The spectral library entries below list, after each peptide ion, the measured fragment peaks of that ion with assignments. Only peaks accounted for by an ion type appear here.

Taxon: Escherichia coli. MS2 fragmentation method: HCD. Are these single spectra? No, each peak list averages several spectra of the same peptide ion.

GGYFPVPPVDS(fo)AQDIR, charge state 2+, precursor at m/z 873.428
(120.081,46) imm(F)
(136.076,100) imm(Y)
(175.119,24) y1+
(278.114,33) b3+
(288.203,49) y2+
(563.279,27) y10++
(717.353,13) y6+
(1028.505,11) y9+
(1125.552,57) y10+
(1321.678,25) y12+
Posterior probability: 99%